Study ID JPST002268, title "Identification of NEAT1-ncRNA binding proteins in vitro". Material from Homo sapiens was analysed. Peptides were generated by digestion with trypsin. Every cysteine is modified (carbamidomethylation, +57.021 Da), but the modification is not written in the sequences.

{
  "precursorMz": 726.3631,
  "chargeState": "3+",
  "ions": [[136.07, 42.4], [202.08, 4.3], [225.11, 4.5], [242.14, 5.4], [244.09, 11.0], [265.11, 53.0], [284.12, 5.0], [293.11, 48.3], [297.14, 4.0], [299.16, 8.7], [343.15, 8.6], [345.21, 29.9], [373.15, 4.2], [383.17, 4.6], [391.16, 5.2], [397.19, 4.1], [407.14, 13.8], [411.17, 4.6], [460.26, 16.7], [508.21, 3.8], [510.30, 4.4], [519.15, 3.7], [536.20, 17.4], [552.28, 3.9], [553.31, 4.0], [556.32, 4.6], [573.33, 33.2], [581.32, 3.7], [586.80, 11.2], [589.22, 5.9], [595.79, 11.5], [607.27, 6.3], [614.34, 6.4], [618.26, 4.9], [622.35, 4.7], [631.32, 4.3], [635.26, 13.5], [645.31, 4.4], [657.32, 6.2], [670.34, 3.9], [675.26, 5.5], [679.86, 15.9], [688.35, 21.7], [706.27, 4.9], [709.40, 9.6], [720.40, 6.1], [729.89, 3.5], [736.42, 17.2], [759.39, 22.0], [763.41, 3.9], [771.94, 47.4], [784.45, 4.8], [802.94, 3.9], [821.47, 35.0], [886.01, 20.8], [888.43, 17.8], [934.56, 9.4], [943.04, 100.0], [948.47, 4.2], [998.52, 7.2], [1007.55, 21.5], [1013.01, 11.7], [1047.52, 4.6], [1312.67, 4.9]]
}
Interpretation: YENEVALRQSVEADIN[Deamidated]GLR 0.98
Mods: deamidation on N16
Calculated mass: 2176.0760 Da
Backbone bonds with an ion: 14 of 18
From protein: Keratin, type I cytoskeletal 10 (KRT10, P13645)
Protein's organism: Homo sapiens
Neutral mass: 2176.067 Da
Order taken from the database: R8-Q9, N16-R19
Fragment matches: a2 (265.11), b2 (293.11), y14++ (771.94), a1 (136.07), y15++ (821.47), y5 (573.33), y7 (759.39), y6 (688.35), y18++ (1007.55), y8 (888.43), b4 (536.20), y13++ (736.42), y4 (460.26), y12++ (679.86), b3 (407.14), b5 (635.26), b10++ (595.79), b10-H2O++ (586.80), y18-H2O++ (998.52), a5 (607.27), b5-NH3 (618.26), y5-NH3 (556.32), b11++ (645.31), b9++ (552.28), y6-H2O (670.34), y14-NH3++ (763.41), a4 (508.21), b4-NH3 (519.15)